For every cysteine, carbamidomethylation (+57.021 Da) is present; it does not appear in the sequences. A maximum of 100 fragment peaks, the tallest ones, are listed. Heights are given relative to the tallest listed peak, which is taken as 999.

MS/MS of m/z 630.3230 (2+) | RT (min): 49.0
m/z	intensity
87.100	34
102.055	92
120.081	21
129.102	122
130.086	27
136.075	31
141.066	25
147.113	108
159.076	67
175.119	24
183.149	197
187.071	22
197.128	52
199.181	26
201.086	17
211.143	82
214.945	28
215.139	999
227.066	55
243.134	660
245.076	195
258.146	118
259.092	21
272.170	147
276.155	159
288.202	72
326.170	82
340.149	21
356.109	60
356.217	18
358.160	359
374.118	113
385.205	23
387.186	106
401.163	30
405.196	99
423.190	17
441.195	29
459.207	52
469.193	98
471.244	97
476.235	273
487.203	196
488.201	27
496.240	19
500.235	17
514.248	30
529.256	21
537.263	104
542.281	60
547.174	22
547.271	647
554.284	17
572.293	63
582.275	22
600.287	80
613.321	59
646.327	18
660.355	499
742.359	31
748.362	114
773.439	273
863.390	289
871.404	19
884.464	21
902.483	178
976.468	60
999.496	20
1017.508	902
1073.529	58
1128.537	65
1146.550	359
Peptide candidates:
1) IEDELIAAEEK (0.99)
Chemical formula: C54H90N12O22; Precursor mass error: +1.7 ppm; Bond coverage: 10 of 10; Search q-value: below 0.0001; Measured neutral mass: 1258.631 Da; Residues the ladder does not order: none
Fragment annotation:
  147.113 y1
  276.155 y2
  405.196 y3
  476.235 y4
  547.271 y5
  660.355 y6
  773.439 y7
  902.483 y8
  1017.508 y9
  1146.550 y10
  243.134 b2
  358.160 b3
  487.203 b4
  600.287 b5
  129.102 y1-H2O
  130.086 y1-NH3
  258.146 y2-H2O
  387.186 y3-H2O
  459.207 y4-NH3
  529.256 y5-H2O
  884.464 y8-H2O
  999.496 y9-H2O
  1128.537 y10-H2O
  340.149 b3-H2O
  469.193 b4-H2O
  582.275 b5-H2O
  215.139 a2
  572.293 a5
  201.086 int AE
  227.066 int ED-H2O
  245.076 int ED
  259.092 int EE
  356.109 int EDE-H2O
  356.217 int ELI
  374.118 int EDE
  385.205 int IAAE
  471.244 int DELI
  102.055 immonium E

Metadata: Species: Nasonia vitripennis. Protease used: trypsin. MS/MS acquired on Q Exactive HF.